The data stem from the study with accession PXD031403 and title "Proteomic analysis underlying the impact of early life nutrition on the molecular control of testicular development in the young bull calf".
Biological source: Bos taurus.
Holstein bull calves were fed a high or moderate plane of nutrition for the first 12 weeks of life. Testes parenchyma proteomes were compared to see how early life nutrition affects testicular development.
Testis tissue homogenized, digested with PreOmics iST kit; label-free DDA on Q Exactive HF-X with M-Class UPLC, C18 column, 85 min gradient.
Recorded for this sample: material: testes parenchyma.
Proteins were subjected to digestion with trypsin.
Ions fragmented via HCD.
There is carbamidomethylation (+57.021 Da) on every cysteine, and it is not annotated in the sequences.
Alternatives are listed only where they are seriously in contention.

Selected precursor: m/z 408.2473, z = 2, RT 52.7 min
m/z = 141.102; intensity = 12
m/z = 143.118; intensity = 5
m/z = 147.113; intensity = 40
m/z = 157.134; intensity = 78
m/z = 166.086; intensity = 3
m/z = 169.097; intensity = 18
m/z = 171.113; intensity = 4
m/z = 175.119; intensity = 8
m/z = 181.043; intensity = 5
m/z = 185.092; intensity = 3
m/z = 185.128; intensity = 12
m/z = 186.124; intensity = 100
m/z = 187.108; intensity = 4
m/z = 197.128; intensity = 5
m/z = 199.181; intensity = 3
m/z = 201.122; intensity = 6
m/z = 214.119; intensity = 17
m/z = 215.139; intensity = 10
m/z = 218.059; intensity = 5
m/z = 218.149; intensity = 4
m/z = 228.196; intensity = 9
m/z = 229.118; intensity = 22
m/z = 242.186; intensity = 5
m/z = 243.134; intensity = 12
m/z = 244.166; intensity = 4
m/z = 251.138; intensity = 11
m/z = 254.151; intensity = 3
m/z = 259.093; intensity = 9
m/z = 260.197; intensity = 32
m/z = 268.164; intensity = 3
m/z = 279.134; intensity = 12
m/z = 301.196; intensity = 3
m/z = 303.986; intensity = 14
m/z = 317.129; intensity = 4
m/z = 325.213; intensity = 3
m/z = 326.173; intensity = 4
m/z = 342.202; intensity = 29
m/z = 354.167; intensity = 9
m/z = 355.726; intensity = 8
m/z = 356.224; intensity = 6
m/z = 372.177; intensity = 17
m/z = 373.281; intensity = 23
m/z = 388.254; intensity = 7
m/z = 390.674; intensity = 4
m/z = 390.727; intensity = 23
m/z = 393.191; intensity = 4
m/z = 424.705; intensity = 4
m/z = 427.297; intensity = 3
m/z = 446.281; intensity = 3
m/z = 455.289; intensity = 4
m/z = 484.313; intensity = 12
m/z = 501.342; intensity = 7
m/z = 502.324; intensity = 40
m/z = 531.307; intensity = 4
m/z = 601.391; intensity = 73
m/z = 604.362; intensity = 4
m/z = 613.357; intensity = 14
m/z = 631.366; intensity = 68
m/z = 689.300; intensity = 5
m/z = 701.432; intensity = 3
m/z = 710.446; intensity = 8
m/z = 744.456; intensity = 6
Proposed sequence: AIEELLK
Conf.: likely
Runners-up: ALEELLK, unlikely
The I/L forms fit the peaks equally well.
Measured neutral mass: 814.480 Da
Peak assignments, taking the likeliest candidate: 157.134 a2; 631.366 y5; 502.324 y4; 147.113 y1; 260.197 y2; 373.281 y3; 372.177 int. IEE; 613.357 y5-H2O; 484.313 y4-H2O; 185.128 b2; 354.167 int. IEE-H2O; 744.456 y6; 242.186 y2-H2O